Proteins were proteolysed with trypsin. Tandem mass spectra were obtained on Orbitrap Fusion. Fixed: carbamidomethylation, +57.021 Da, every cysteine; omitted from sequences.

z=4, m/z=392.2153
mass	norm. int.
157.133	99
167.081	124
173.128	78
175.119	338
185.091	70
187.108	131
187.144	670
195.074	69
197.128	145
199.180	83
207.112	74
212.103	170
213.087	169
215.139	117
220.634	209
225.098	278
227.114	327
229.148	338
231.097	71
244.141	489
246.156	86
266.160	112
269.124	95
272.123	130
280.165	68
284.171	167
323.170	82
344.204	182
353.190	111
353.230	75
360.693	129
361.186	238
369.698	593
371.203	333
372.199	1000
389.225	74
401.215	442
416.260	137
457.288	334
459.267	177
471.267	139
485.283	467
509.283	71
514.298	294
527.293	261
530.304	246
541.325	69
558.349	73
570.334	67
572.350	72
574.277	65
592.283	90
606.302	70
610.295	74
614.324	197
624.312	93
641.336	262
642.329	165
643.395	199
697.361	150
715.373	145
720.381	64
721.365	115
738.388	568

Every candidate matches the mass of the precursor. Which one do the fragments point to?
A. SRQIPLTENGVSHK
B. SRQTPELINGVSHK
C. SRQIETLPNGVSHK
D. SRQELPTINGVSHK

Answer: C

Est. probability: 99%
Ion assignments: internal VS 187.11; internal TL-CO 187.14; internal TL-H2O 197.13; internal PN 212.10; internal ET-H2O 213.09; internal TL 215.14; internal SH 225.10; b2-NH3+ 227.11; internal ET 231.10; b2+ 244.14; y2-H2O+ 266.16; internal PNG 269.12; y2+ 284.17; a3+ 344.20; y3-H2O+ 353.19; y7-H2O++ 360.69; y7++ 369.70; y3+ 371.20; b3+ 372.20; a4+ 457.29; b4+ 485.28; y5-H2O+ 509.28; y5+ 527.29; internal PNGVSH 592.28; b5+ 614.32; y6-NH3+ 624.31; y6+ 641.34; b6-H2O+ 697.36; b6+ 715.37; y7-H2O+ 720.38; y7-NH3+ 721.37; y7+ 738.39